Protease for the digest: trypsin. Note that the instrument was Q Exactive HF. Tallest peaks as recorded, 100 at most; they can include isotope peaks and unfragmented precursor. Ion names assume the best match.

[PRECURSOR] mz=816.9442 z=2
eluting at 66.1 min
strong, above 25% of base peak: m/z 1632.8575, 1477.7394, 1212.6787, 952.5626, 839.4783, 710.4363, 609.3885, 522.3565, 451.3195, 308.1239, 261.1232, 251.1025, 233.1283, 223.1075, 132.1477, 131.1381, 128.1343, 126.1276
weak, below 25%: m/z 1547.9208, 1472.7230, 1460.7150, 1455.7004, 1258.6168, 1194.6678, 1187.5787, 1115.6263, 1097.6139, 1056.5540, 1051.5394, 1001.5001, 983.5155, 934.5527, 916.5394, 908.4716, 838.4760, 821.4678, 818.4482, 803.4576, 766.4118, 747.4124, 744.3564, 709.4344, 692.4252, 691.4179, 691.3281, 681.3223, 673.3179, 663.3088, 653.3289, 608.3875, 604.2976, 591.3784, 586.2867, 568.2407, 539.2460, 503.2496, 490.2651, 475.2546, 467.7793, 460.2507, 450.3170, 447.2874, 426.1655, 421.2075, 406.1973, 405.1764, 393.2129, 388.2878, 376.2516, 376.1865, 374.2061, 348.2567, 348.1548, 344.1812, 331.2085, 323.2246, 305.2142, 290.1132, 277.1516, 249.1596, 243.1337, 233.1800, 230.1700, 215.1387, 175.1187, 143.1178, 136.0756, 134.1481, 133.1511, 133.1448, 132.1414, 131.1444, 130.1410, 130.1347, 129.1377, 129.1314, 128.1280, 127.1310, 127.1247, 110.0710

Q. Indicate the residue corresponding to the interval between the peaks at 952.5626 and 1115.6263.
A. The residue mass of tyrosine (Y) is 163.0633, which matches the gap of 163.0637.

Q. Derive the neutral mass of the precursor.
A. 1631.874 Da. Working: subtract the proton mass 1.00728 from the m/z, then multiply by 2.

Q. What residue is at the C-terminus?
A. K = lysine.

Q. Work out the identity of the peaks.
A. y1 at 451.3195, y2 at 522.3565, y3 at 609.3885, y4 at 710.4363, y5 at 839.4783, y6 at 952.5626, y7 at 1115.6263, y8 at 1212.6787, b2 at 251.1025, b3 at 308.1239, b4 at 421.2075, b6 at 681.3223, y3-H2O at 591.3784, y4-H2O at 692.4252, y5-H2O at 821.4678, y6-H2O at 934.5527, y6-H2O++ at 467.7793, y7-H2O at 1097.6139, y8-H2O at 1194.6678, b3-H2O at 290.1132, b6-H2O at 663.3088, a2 at 223.1075, a4 at 393.2129, a6 at 653.3289, internal-IE-CO at 215.1387, internal-PY-CO at 233.1283, internal-IE at 243.1337, internal-PY at 261.1232, internal-IET at 344.1812, internal-IPY at 374.2061, internal-YIE at 406.1973, internal-PYIE at 503.2496, internal-PYIET at 604.2976, internal-PYIETS at 691.3281, imm. Y at 136.0756, tag ion at 305.2142, reporter ion at 126.1276, reporter ion at 127.1247, reporter ion at 127.1310, reporter ion at 128.1280, reporter ion at 128.1343, reporter ion at 129.1314, reporter ion at 129.1377, reporter ion at 130.1347, reporter ion at 130.1410, reporter ion at 131.1381, reporter ion at 131.1444, reporter ion at 132.1414, reporter ion at 132.1477, reporter ion at 133.1448, reporter ion at 133.1511, reporter ion at 134.1481

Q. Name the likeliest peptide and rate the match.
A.
  SYGIPYIETSAK[TMTpro], 99%

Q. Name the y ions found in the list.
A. y1, y2, y3, y4, y5, y6, y7 and y8.

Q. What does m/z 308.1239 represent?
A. Identity of m/z 308.1239: b3 - the first 3 residues (SYG), charge 1+.

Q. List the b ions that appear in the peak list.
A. b2, b3, b4 and b6.